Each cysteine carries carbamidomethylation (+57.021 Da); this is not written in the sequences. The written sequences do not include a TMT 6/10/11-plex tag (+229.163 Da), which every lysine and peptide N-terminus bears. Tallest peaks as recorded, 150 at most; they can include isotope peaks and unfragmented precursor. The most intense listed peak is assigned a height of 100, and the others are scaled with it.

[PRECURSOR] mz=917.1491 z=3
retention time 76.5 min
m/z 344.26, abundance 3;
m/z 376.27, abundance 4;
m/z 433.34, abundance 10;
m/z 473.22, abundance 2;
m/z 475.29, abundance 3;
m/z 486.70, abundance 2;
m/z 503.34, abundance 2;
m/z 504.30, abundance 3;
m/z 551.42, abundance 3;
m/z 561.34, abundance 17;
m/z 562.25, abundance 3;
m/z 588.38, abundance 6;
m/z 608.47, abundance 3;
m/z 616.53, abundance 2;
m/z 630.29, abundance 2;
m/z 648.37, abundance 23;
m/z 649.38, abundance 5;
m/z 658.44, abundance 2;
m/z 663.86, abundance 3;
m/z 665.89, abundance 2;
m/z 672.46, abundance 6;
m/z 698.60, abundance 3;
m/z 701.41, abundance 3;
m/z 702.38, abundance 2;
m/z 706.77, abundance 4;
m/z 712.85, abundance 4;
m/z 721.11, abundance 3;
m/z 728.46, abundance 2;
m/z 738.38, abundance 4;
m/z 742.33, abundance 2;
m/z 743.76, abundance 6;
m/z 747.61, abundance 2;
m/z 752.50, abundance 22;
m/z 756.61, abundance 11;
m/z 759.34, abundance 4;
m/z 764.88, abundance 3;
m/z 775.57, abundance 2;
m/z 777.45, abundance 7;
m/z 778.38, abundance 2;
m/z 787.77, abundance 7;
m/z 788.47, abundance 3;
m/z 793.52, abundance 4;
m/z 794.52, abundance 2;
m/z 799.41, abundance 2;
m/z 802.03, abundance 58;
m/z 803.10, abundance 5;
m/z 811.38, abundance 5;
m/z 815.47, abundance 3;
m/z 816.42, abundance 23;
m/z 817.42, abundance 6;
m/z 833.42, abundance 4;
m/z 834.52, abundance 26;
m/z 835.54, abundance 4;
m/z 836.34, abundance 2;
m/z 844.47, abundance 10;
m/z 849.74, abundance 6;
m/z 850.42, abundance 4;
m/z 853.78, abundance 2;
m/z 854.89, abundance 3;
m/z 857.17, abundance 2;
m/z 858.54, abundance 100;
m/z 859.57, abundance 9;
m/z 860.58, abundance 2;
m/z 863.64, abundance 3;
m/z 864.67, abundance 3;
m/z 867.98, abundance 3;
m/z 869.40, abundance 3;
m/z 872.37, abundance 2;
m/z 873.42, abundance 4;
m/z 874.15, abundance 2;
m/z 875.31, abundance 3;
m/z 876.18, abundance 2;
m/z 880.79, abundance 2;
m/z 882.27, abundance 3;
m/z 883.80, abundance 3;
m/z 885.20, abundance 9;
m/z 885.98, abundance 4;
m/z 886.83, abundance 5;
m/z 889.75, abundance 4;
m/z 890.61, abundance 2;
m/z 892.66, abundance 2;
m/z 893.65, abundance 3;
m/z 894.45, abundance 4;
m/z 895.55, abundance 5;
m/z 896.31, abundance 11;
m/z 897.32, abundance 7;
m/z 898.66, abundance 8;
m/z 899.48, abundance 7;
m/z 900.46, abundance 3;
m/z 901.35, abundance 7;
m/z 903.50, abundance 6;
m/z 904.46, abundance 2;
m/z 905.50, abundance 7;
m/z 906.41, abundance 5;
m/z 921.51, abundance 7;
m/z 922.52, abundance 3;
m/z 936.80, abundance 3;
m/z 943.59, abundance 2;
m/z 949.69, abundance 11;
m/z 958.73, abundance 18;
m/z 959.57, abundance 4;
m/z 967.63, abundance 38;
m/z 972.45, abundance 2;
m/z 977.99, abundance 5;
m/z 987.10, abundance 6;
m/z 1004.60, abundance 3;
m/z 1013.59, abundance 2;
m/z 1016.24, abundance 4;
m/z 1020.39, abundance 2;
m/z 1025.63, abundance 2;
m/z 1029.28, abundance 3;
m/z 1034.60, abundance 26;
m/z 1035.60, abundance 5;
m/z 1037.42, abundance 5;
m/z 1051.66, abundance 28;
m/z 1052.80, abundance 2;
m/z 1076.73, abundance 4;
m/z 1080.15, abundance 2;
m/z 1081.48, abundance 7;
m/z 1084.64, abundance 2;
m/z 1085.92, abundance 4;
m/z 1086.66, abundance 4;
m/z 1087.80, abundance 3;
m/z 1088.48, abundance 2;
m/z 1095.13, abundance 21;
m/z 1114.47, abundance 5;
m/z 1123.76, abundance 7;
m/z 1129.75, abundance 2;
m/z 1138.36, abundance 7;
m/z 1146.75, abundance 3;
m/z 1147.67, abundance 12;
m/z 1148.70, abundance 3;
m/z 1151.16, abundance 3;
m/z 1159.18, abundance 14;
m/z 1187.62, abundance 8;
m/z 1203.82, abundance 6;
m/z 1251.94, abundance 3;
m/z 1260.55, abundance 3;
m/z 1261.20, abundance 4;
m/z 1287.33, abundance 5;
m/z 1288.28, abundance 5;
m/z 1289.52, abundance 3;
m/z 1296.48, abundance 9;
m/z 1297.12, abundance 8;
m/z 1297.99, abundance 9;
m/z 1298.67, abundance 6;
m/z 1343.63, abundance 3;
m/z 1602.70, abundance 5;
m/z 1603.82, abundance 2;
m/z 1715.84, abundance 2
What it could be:
* NMIIDRENQCVIISGESGAGK, probability 99%
PTMs: only the fixed ones
Formula: C109[13C]8H199N31[15N]2O38S2
Mass error: -1.8 ppm
Bond coverage: 17 of 20
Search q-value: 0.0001
From protein: Unconventional myosin-Ie (MYO1E, Q12965)
Location: 98-118
Organism: Homo sapiens
Neutral mass: 2748.425 Da
Order taken from the database: R6-Q9
Assigned peaks: 344.26 -> b1, 376.27 -> y1, 433.34 -> y2, 475.29 -> b2, 504.30 -> y3, 561.34 -> y4, 562.25 -> y4 13C, 588.38 -> b3, 648.37 -> y5, 649.38 -> y5 13C, 701.41 -> b4, 752.50 -> b10^2+, 777.45 -> y6, 778.38 -> y6 13C, 802.03 -> b11^2+, 816.42 -> b5 or y7-18, 834.52 -> y7, 835.54 -> y7 13C, 858.54 -> b12^2+, 903.50 -> y8-18, 921.51 -> y8, 922.52 -> y8 13C, 949.69 -> b14-18^2+, 958.73 -> b14^2+ or y16-18^2+, 967.63 -> y16^2+, 1034.60 -> y9, 1035.60 -> y9 13C, 1051.66 -> b16^2+, 1095.13 -> b17^2+, 1147.67 -> y10, 1148.70 -> y10 13C, 1159.18 -> b19^2+, 1343.63 -> b9, 1715.84 -> b12

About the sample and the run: The sample originates from Homo sapiens. Protease: trypsin. Fragmentation: CID; instrument: Orbitrap Fusion Lumos. Expect fragment mass errors of up to 0.5 m/z.